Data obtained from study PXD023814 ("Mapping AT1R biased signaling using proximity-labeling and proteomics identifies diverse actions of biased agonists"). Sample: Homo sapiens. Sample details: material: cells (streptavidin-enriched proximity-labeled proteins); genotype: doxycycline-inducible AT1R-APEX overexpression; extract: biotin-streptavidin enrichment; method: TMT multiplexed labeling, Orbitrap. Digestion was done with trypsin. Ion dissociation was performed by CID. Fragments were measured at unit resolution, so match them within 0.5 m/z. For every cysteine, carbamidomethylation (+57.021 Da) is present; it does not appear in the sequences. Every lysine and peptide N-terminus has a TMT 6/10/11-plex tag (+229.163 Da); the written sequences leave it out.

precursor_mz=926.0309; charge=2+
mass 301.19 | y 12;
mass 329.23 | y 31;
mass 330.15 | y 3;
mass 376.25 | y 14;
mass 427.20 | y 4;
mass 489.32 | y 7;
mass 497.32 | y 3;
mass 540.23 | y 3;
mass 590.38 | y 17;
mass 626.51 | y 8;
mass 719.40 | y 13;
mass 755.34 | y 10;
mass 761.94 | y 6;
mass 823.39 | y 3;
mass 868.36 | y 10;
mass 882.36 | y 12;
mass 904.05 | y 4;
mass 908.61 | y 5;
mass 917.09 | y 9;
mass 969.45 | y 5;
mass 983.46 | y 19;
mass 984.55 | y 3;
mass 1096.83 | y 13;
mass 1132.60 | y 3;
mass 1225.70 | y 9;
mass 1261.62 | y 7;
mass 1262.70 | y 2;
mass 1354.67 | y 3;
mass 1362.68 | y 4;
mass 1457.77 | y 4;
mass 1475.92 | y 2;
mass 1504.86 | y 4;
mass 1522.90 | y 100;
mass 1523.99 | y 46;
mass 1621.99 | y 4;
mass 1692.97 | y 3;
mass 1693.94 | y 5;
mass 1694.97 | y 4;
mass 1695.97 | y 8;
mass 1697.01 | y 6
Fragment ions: 376.25: y1 +K | 489.32: y2 +L | 590.38: y3 +T | 719.40: y4 +E | 882.36: y5 +Y | 983.46: y6 +T | 1225.70: y8 +EI | 1354.67: y9 +E | 1522.90: y11 +PA | 761.94: y11(2+) | 329.23: b1 +V | 497.32: b3 +PA | 626.51: b4 +E | 755.34: b5 +E | 868.36: b6 +I | 969.45: b7 +T | 1132.60: b8 +Y | 1261.62: b9 +E | 1362.68: b10 +T | 1475.92: b11 +L | 1504.86: y11-H2O | 1457.77: b11-H2O | 301.19: a1 | 917.09: parent-H2O(2+) | 984.55: y6 isotope | 1262.70: b9 isotope | 1523.99: y11 isotope
ID: VPAEEITYETLK (0.99)
Monoisotopic mass: 1850.0443 Da; Precursor mass error: +1.6 ppm; Bonds covered: 10 of 11; Source protein: Protein EFR3 homolog B (EFR3B, Q9Y2G0); Residues: 716-727; Organism: Homo sapiens